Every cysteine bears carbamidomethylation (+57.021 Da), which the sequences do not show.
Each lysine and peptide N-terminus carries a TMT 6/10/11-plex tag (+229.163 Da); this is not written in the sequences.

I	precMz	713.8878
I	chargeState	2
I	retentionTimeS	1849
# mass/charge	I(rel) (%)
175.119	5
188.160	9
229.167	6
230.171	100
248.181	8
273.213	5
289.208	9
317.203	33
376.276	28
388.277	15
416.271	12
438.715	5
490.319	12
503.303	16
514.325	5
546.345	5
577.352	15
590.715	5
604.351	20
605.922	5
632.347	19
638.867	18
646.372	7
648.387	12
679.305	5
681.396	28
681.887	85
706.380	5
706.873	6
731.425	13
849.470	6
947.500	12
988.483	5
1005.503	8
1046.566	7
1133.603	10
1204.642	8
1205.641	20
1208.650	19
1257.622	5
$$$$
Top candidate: SVSEM[+15.9949]ASNK - almost certain
PTMs: oxidation on M5; Formula: C53[13C]8H105N13[15N]2O21S; Calculated monoisotopic mass: 1425.7539 Da; Intensity explained: 66%; Residues whose order the peaks leave open: none
Labelled peaks:
- 230.17: tag ion
- 289.21: a1+
- 317.20: b1+
- 376.28: y1+
- 388.28: a2+
- 416.27: b2+
- 490.32: y2+
- 503.30: b3+
- 577.35: y3+
- 604.35: a4+
- 632.35: b4+
- 648.39: y4+
- 681.89: prec-CH4SO++
- 731.43: y5-CH4SO+
- 947.50: y7-CH4SO+
- 1046.57: y8-CH4SO+

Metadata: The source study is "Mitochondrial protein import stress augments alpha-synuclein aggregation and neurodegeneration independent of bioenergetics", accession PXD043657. Origin (species): Mus musculus. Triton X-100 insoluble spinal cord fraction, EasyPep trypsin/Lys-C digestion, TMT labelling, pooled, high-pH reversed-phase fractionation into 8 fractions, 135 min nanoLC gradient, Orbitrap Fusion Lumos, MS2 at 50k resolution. The sample: material: spinal cord, Triton X-100 insoluble fraction; extract: 0.5% Triton X-100 insoluble fraction. The proteins had been digested by trypsin. MS/MS acquired on Orbitrap Fusion Lumos.